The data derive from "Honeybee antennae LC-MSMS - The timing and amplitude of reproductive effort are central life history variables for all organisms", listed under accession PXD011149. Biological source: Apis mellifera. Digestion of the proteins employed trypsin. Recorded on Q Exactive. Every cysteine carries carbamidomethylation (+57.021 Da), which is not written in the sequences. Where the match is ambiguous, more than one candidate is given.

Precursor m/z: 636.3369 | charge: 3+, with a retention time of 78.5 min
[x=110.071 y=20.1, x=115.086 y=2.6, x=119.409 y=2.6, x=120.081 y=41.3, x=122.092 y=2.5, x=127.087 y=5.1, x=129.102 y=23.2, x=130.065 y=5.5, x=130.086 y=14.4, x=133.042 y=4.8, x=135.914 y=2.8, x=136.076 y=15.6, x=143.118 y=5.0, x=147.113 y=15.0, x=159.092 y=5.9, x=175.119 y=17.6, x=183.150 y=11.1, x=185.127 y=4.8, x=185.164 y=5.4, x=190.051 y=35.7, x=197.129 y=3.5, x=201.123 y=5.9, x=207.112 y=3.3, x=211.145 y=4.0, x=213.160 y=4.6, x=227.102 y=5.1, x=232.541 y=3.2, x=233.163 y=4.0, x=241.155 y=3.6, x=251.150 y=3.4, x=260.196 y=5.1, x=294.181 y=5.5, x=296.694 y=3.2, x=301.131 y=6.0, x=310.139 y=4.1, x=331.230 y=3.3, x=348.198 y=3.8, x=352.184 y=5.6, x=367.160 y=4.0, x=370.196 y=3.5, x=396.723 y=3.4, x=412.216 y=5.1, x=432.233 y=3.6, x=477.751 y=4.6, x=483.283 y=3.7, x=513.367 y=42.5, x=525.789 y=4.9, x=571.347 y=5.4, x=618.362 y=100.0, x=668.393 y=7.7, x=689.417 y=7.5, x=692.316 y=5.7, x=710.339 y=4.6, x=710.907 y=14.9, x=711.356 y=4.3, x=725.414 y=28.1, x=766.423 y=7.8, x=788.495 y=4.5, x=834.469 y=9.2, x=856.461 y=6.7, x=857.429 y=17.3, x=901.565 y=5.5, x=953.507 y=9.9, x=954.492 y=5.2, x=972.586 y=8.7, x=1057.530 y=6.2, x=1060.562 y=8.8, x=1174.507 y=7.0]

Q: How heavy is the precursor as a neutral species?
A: Applying (m/z − 1.00728) × 3 yields 1905.989 Da.

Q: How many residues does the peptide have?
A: Residues: 17.

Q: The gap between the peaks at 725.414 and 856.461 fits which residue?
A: A gap of 131.047 fits methionine (M), residue mass 131.040.

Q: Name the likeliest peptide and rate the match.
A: FSLLHVCPPMGPPDVLK, secure

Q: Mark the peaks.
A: 110.071: immonium H; 120.081: immonium F; 129.102: y1-18; 130.086: y1-17; 133.042: immonium C(cam); 147.113: y1; 207.112: a2; 260.196: y2; 310.139: internal PPD; 348.198: b3; 367.160: internal GPPD; 477.751: b8^2; 525.789: y10^2; 571.347: y5; 668.393: y6; 725.414: y7; 856.461: y8; 857.429: b7; 953.507: y9; 954.492: b8

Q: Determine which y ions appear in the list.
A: y1, y2, y5, y6, y7, y8, y9 and y10.